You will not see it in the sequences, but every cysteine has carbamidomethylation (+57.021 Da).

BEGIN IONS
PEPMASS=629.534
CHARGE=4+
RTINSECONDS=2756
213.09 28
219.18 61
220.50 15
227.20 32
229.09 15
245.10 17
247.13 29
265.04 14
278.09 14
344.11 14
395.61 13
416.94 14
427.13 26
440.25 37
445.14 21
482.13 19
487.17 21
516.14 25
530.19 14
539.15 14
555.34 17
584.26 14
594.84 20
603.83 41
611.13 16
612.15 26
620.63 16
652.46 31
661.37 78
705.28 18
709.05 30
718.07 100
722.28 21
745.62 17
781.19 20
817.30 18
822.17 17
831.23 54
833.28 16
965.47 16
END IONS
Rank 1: VFPDMTYNILDEDEYDDHRK
Match confidence: 99%
PTMs: none; Chemical formula: C110H159N27O39S; Theoretical neutral mass: 2514.1009 Da; Bonds covered: 9 of 19; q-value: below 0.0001; Source protein: Nucleoside triphosphate/diphosphate phosphatase (ygaC, Q796Z1); Protein positions: 110-129; Protein's organism: Bacillus subtilis; Observed mass: 2514.107 Da
Fragment annotation:
a2	219.18
b2-H2O	229.09
b2	247.13
b3	344.11
y3	440.25
y4	555.34
y9 2+	603.83
y10-H2O 2+ or y5-H2O	652.46
y10 2+	661.37
y11 2+	718.07
y13 2+	831.23
y6	833.28

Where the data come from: The sample comes from Bacillus subtilis subsp. subtilis NCIB 3610 = ATCC 6051 = DSM 10. Sample conditions: strain: NCIB 3610; material: pellicle biofilm cells; time: 28 h. Cleaved with trypsin. MS2 fragmentation method: HCD. The fragment scans are low resolution (about ±0.5 m/z).